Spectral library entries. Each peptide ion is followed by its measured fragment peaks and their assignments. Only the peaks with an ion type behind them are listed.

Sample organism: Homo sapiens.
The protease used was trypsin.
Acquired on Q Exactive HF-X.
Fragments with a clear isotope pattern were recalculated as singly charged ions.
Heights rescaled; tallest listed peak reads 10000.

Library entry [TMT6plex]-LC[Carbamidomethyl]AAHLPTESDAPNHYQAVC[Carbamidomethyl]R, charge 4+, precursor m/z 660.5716
- 1144.54|3221 = y9
- 1127.51|813 = y9-NH3
- 1047.48|786 = y8
- 933.44|1257 = y7
- 796.38|1912 = y6
- 782.42|6132 = b5
- 754.42|3868 = a5
- 645.36|8541 = b4
- 633.31|1336 = y5
- 617.37|1213 = a4
- 574.32|3037 = b3
- 546.33|823 = a3
- 505.26|815 = y4
- 503.29|901 = b2
- 230.17|7783 = whole tag
- 175.12|5006 = y1
- 158.09|1107 = y1-NH3
- 110.07|10000 = immonium H
Estimated confidence: 0.98